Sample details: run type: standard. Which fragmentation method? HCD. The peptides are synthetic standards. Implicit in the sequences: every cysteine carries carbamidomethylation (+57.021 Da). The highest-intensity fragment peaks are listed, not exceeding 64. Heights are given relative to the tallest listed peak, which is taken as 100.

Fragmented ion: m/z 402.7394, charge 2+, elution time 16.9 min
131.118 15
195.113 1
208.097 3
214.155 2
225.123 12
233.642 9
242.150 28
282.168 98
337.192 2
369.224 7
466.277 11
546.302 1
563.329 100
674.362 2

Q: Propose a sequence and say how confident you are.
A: LQPPPPR
Confidence in the match: 0.95

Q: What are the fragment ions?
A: 195.113 = int(PP) | 214.155 = a2 | 225.123 = b2-NH3 | 233.642 = y4++ | 242.150 = b2 | 282.168 = y5++ | 369.224 = y3 | 466.277 = y4 | 546.302 = y5-NH3 | 563.329 = y5 | 674.362 = y6-NH3

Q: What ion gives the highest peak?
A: m/z 563.329 corresponds to y5, i.e. the last 5 residues (PPPPR), charge 1+.

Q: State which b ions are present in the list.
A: b2.